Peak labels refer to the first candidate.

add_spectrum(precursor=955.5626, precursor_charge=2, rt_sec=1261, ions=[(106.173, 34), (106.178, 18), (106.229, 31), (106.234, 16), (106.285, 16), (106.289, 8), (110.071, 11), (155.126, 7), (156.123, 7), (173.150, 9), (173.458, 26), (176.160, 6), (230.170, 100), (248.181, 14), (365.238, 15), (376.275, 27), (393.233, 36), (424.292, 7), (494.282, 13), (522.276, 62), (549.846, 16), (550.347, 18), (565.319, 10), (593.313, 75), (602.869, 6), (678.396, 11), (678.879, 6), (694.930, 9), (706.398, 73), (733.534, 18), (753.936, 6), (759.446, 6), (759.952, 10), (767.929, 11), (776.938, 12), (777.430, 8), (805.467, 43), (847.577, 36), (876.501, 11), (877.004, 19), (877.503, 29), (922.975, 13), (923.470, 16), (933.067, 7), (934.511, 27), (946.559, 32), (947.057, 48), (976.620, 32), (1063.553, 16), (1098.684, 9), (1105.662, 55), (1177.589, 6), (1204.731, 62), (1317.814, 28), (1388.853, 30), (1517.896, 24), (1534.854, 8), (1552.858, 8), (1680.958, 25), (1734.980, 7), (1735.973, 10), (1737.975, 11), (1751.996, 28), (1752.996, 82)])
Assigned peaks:
| m/z | ion |
|---|---|
| 376.28 | y(1)+ +K(+229.16) |
| 733.53 | y(2)+ +K(+229.16) |
| 847.58 | y(3)+ +N |
| 976.62 | y(4)+ +E |
| 1105.66 | y(5)+ +E |
| 1204.73 | y(6)+ +V |
| 602.87 | y(6)++ |
| 1317.81 | y(7)+ +I |
| 1388.85 | y(8)+ +A |
| 694.93 | y(8)++ |
| 1517.90 | y(9)+ +E |
| 759.45 | y(9)++ |
| 393.23 | b(1)+ +(+229.16)-Y |
| 522.28 | b(2)+ +E |
| 593.31 | b(3)+ +A |
| 706.40 | b(4)+ +I |
| 805.47 | b(5)+ +V |
| 934.51 | b(6)+ +E |
| 1063.55 | b(7)+ +E |
| 1177.59 | b(8)+ +N |
| 1534.85 | b(9)+ +K(+229.16) |
| 767.93 | b(9)++ |
| 365.24 | a(1)+ |
| 494.28 | a(2)+ |
| 565.32 | a(3)+ |
| 946.56 | precursor-H2O++ |
| 947.06 | precursor-NH3++ |
| 230.17 | intact tag |
| 759.95 | y(9)++ M+1 |
Proposed peptides:
1. (+229.16)-YEAIVEENK(+229.16)K(+229.16) (prob. 99%)
Modified residues: a TMT 6/10/11-plex tag on the N-terminus, a TMT 6/10/11-plex tag on K9 and a TMT 6/10/11-plex tag on K10; Precursor error: -1.2 ppm; Matched intensity: 62%; Bonds covered: 9 of 9; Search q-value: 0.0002; Species: Homo sapiens

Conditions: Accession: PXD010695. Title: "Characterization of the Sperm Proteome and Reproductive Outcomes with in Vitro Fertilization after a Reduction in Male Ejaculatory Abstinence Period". Species sampled: Homo sapiens. Sample conditions: material: sperm from semen; clinical group: normal. The peptides come from proteins digested with trypsin. Precursors were fragmented using HCD; instrument: Orbitrap Fusion.